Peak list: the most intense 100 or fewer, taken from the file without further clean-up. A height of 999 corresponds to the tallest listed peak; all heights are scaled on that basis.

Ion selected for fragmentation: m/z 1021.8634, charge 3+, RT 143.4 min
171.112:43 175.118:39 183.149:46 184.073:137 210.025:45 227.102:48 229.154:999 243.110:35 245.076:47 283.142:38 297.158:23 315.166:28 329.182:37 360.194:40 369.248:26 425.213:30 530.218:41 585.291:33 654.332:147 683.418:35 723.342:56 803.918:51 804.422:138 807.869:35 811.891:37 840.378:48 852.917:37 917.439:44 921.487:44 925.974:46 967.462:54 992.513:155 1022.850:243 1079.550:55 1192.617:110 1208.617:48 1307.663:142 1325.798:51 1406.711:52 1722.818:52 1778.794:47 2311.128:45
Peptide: VAVSEVAHQASLDVDEAGATAAAATGVVLMPL, fairly high, 90%
Calculated mass: 3062.5594 Da
Precursor error: +2.9 ppm
Matched intensity: 57%
Backbone bonds with an ion: 9 of 31
From protein: Thyroxine-binding globulin (LOC106580072, A0A1S3NL72)
Protein positions: 369-400
Measured neutral mass: 3062.568 Da
Peak labels:
  171.112 b2
  229.154 y2
  245.076 DE internal
  315.166 ATAA internal
  329.182 ATGV internal
  360.194 y3
  369.248 GVVL internal
  654.332 b13^2
  852.917 b17-NH3^2
  921.487 b9
  967.462 b20-NH3^2
  992.513 b10
  1079.550 b11
  1192.617 b12
  1307.663 b13
  1406.711 b14

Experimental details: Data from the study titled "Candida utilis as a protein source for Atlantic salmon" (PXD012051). The sample derives from Salmo salar. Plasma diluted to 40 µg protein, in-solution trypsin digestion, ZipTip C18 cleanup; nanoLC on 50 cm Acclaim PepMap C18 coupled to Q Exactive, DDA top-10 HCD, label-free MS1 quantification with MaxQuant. Sample details: material: blood plasma. Protein cleavage by trypsin. Mass spectrometer used: Q Exactive.